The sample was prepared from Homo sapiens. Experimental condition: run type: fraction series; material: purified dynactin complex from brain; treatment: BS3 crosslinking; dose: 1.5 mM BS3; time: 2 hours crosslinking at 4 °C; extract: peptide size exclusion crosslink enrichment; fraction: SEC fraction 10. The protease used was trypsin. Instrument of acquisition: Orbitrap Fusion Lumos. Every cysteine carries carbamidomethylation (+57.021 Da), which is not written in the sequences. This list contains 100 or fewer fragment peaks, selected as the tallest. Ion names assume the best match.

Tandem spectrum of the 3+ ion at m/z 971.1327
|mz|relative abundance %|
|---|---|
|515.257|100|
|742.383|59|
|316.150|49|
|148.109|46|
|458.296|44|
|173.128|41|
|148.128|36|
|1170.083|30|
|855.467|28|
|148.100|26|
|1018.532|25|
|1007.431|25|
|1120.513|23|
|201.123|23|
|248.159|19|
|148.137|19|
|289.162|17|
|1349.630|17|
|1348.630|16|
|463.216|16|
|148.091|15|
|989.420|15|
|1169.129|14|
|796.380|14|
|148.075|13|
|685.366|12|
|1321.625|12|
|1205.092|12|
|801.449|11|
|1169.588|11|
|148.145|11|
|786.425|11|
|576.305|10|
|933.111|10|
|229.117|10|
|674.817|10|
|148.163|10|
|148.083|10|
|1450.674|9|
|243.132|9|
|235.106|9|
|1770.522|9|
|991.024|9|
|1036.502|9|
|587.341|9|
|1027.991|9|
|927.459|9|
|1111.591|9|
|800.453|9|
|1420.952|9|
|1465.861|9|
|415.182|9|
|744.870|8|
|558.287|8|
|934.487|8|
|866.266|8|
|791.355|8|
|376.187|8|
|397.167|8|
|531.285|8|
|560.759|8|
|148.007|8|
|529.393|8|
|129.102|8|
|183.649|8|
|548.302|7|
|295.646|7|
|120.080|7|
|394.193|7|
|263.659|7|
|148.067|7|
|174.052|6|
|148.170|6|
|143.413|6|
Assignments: 515.26 y4, 742.38 y7, 855.47 y8, 1018.53 y9, 1007.43 b10, 1120.51 b11, 289.16 y2, 1349.63 b13 isotope, 1348.63 b13, 989.42 b10-H2O, 685.37 y6, 1321.63 y12, 1450.67 y13, 415.18 int(DLEG), 791.36 b8, 120.08 imm(F)
Potential peptides:
  TPFTASGESEILDLEGDMYLGGLPENR [0.90]
Modified residues: none; Calculated monoisotopic mass: 2910.3593 Da; Share of listed intensity explained: 33%; Backbone bonds with an ion: 12 of 26; Protein match: Neurexin-3 (NRXN3, Q9Y4C0); Taxon: Homo sapiens; Observed mass: 2910.376 Da; Order not fixed by the main ion series: T1-E8, S9-E10, L12-D13, G16-M18, G22-L23, P24-E25, N26-R27